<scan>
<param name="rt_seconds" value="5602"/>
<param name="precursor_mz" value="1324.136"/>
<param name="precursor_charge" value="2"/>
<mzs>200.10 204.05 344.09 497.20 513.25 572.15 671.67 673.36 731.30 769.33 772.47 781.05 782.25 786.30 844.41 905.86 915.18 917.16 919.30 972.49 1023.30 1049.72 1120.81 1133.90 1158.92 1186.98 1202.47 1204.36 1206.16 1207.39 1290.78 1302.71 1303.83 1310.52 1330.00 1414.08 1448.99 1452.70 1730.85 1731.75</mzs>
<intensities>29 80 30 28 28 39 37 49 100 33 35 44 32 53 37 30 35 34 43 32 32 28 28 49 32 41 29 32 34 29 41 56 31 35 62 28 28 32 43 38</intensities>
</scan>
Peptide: ITGTNAEVMPAQWEFQIGPCEGIR
Probability correct: 0.90
Mods: none | Chemical formula: C116H179N31O36S2 | Calculated mass: 2646.2570 Da | Matched intensity: 24% | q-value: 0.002 | Protein match: Glutamine synthetase (Glul, P15105) | Position in protein: 190-213 | Residues the ladder does not order: I1-V8, P10-F15, G18-R24
Annotated peaks: 731.30 -> y7 | 844.41 -> y8 +I | 972.49 -> y9 +Q | 1730.85 -> y15 | 786.30 -> b8 | 917.16 -> b9 +M | 769.33 -> b8-NH3 | 1731.75 -> y15 isotope

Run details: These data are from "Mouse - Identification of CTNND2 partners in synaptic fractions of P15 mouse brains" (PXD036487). Organism of origin: Mus musculus. The study seeks binding partners of the synaptic protein CTNND2 (delta-catenin) in developing synapses. Synaptic membrane fractions from postnatal day 15 mouse brains were immunoprecipitated with an anti-CTNND2 antibody or control rabbit IgG, and the bound proteins were identified by LC-MS/MS. The sample: strain: Swiss; material: brain synaptic membrane fraction; time: postnatal day 15. Enzyme used for proteolysis: trypsin. Spectra from Orbitrap Fusion, fragmentation method HCD. The fragment scans are low resolution (about ±0.5 m/z).